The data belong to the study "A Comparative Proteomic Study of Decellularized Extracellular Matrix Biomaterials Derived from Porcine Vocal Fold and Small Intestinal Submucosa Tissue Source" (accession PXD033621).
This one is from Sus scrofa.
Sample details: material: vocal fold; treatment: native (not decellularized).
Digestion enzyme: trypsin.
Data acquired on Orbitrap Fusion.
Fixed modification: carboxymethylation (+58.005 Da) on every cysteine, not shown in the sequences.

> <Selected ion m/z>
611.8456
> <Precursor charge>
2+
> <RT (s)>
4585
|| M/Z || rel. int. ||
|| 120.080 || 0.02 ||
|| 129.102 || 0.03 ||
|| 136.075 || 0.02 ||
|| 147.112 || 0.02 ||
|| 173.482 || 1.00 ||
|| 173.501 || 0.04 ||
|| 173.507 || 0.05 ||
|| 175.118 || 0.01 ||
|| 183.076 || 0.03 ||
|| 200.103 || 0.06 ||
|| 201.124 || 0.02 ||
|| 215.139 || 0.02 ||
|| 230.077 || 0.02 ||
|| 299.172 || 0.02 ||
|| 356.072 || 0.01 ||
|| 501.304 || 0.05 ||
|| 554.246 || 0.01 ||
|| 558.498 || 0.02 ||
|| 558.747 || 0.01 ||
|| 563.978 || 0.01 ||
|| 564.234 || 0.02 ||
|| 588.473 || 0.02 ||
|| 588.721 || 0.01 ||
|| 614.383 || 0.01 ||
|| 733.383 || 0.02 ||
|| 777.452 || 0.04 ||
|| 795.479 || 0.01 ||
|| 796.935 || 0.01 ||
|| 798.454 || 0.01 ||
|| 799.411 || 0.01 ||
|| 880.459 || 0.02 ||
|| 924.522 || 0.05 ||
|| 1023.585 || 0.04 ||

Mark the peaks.
* 147.11 = y1
* 501.30 = y5
* 614.38 = y6
* 777.45 = y7
* 924.52 = y8
* 1023.59 = y9
* 200.10 = b2
* 299.17 = b3
* 129.10 = y1-H2O
* 183.08 = b2-NH3
* 120.08 = immonium F
* 136.08 = immonium Y

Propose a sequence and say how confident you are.
AQVFYLPVGTK, 99%

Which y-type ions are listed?
y1, y5, y6, y7, y8 and y9.